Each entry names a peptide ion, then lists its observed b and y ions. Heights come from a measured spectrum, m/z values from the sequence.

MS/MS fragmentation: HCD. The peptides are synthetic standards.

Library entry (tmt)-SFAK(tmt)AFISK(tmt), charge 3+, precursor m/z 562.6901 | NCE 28
317.202 33 b1
376.276 36 y1
446.786 51 b4++
463.308 87 y2
464.271 5 b2
482.305 92 b5++
535.308 10 b3
555.839 100 b6++
576.392 82 y3
611.900 28 y7++
612.381 79 b7++
655.897 10 b8++
685.434 23 y8++
723.460 26 y4
794.497 15 y5

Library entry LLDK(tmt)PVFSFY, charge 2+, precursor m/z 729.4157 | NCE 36
182.081 26 y1
227.175 9 b2
329.150 39 y2
342.202 4 b3
398.760 8 b5++
448.294 2 b6++
565.345 2 b8++
699.460 100 b4
759.371 4 y6
796.513 13 b5
895.581 40 b6
1042.650 20 b7
1116.629 7 y7
1129.682 14 b8
1231.656 8 y8
1276.750 2 b9

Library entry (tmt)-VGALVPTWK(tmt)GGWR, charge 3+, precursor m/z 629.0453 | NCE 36
175.119 86 y1
329.239 36 b1
386.260 14 b2
457.297 39 b3
475.241 12 y4
509.793 8 y6++
570.381 100 b4
608.843 57 y8++
658.377 15 y9++
669.450 71 b5
705.947 13 b9++
714.919 9 y10++
734.458 8 b10++
750.438 8 y11++
762.969 12 b11++
778.949 47 y12++
832.499 17 y5
856.008 35 b12++
867.550 9 b7
1018.578 10 y6
1119.626 7 y7
1216.679 87 y8
1315.747 11 y9
1428.831 5 y10
1499.868 5 y11
1556.890 4 y12

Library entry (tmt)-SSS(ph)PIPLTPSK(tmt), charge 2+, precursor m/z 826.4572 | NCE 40
317.202 31 b1
376.276 29 y1
404.234 18 b2
463.308 7 y2
560.361 100 y3
571.233 1 b3
661.408 27 y4
774.492 4 y5
781.369 3 b5
871.545 44 y6
984.629 2 y7
1081.682 4 y8

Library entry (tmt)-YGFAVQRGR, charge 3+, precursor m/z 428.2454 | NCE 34
175.119 59 y1
194.624 10 y3++
232.140 51 y2
258.654 15 y4++
308.188 16 y5++
343.706 15 y6++
388.242 6 y3
393.234 16 b1
417.241 15 y7++
445.751 79 y8++
450.255 95 b2
516.300 14 y4
526.298 18 b7++
554.809 22 b8++
597.323 94 b3
615.369 5 y5
668.361 100 b4
686.406 4 y6
767.429 14 b5
890.495 5 y8

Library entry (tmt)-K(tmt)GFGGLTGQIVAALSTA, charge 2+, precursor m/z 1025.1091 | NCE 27
191.103 1 y2
278.135 1 y3
391.219 2 y4
462.256 1 y5
533.293 2 y6
587.428 2 b1
632.361 2 y7
652.890 7 b9++
709.432 22 b10++
758.966 41 b11++
794.485 59 b12++
830.003 100 b13++
886.545 61 b14++
930.061 32 b15++
980.585 5 b16++
1018.645 2 b6
1119.693 2 b7
1304.773 2 b9
1417.857 3 b10
1516.925 3 b11
1587.962 2 b12

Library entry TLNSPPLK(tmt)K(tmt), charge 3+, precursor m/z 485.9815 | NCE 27
215.139 20 b2
329.182 6 b3
367.270 2 y2++
376.276 4 y1
416.214 6 b4
472.339 28 y4++
520.865 97 y5++
564.381 42 y6++
621.403 100 y7++

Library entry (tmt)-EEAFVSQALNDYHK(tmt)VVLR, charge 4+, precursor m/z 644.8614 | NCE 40
175.119 19 y1
288.203 4 y2
327.557 1 y6+++
359.213 7 b1
387.271 4 y3
422.303 6 y5++
486.340 6 y4
488.255 31 b2
490.832 10 y6++
559.292 88 b3
562.328 1 y12+++
572.364 29 y7++
629.877 9 y8++
686.899 26 y9++
706.361 100 b4
743.441 20 y10++
778.959 24 y11++
805.429 23 b5
842.988 4 y12++
886.504 13 y13++
892.461 8 b6
980.657 4 y6
1020.520 3 b7
1091.557 3 b8
1143.720 4 y7
1258.747 2 y8
1372.790 3 y9

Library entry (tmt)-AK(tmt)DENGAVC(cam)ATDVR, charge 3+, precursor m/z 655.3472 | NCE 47
175.119 40 y1
274.187 100 y2
301.207 5 b1
329.736 2 b2++
387.250 21 b3++
389.214 2 y3
451.771 5 b4++
508.792 8 b5++
537.303 18 b6++
561.299 2 y5
572.822 13 b7++
622.356 3 b8++
721.330 2 y6

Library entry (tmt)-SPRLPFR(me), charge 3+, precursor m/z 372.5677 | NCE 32
189.135 64 y1
217.132 18 y3++
273.674 4 y4++
285.682 51 b3++
317.202 100 b1
336.203 12 y2
342.224 45 b4++
351.724 2 y5++
390.750 8 b5++
400.250 23 y6++
414.255 4 b2
433.256 100 y3
464.284 35 b6++
546.340 30 y4

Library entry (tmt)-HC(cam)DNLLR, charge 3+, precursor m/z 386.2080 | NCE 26
175.119 53 y1
184.118 41 b1++
201.147 2 y3++
264.134 18 b2++
288.203 68 y2
321.647 86 b3++
367.229 100 b1
378.668 60 b4++
395.697 13 y6++
401.287 41 y3
435.210 12 b5++
515.330 60 y4
527.260 3 b2
630.357 41 y5
642.287 13 b3
756.330 17 b4
790.388 16 y6
869.414 3 b5

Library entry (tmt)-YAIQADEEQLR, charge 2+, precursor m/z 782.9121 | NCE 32
175.119 48 y1
288.203 7 y2
393.234 55 b1
416.262 27 y3
464.271 70 b2
545.304 30 y4
577.355 57 b3
674.347 100 y5
705.413 44 b4
776.450 22 b5
789.374 12 y6
860.411 24 y7
891.477 76 b6
988.469 36 y8
1020.520 27 b7
1101.553 33 y9
1149.562 27 b8
1172.591 55 y10
1277.621 19 b9
1390.705 14 b10